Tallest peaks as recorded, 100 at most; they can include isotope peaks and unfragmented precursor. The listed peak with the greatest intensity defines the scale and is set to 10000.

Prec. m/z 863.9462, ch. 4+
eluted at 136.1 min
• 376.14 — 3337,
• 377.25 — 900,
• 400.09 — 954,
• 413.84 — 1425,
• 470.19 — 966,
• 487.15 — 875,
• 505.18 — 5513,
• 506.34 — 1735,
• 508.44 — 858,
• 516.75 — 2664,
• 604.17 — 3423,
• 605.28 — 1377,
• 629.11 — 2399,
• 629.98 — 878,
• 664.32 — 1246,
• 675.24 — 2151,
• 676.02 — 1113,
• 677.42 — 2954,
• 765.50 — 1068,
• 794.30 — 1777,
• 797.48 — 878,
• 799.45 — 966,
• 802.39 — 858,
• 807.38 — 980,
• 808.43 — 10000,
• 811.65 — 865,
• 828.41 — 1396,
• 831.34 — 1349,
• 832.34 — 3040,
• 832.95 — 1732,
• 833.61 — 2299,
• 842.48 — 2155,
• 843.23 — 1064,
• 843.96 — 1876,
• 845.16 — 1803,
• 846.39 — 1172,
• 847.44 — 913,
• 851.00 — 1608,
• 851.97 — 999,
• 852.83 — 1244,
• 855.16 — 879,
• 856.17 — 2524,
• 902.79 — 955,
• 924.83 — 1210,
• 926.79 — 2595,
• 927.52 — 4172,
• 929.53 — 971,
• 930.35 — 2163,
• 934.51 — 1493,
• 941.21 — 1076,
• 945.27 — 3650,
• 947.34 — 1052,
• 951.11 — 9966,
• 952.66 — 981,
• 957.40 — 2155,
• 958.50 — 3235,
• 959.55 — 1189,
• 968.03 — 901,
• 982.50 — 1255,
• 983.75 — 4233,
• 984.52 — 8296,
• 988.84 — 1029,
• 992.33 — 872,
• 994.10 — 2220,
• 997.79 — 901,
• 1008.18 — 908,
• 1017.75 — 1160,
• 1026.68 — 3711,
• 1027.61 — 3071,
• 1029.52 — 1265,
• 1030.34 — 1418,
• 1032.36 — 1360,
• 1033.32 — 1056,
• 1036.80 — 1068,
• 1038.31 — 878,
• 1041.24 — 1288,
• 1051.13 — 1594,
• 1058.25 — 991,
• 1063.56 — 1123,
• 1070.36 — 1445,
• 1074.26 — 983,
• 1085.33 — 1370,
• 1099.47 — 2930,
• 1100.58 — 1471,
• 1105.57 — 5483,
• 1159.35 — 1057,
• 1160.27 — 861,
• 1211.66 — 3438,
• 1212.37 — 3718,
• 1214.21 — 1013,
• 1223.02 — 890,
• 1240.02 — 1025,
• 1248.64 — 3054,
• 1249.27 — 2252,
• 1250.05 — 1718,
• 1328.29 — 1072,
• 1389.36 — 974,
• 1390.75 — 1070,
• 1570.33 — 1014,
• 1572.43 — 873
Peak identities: y1+ (376.14); y1+ 13C (377.25); y2-H2O+ (487.15); y2+ (505.18); y2+ 13C (506.34); y3+ (604.17); y3+ 13C (605.28); b5+ (629.11); b5+ 13C (629.98); y4+ (675.24); y10++ or b12++ (677.42); b8+ (957.40); b18++ (958.50); b23++ (1223.02); y22++ (1248.64)
Candidate peptides:
  (+229.16)-LASGAQSIPADIPAHAEGPSSEEEGFAVEK(+229.16) | good
Modified residues: a TMT 6/10/11-plex tag on the N-terminus and a TMT 6/10/11-plex tag on K30
Formula: C145[13C]8H240N36[15N]2O52
Precursor mass error: +1.3 ppm
Explained intensity: 18%
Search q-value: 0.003
Taxon: Mus musculus
Observed mass: 3451.756 Da
Order not shown by the fragments: L1-A5, Q6-I8, P9-G18, P19-E23, E24-F26

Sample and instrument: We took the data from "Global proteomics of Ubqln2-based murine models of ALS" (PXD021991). The study's record names Homo sapiens and Mus musculus. Sample conditions: material: hippocampus; tmt channels: Ubqln2 knockout and wild type littermates mixed; method: TMT10-plex SPS-MS3, Orbitrap Fusion; fraction: 10. The digesting enzyme was trypsin. Fragmentation type: CID. The fragment scans are low resolution (about ±0.5 m/z).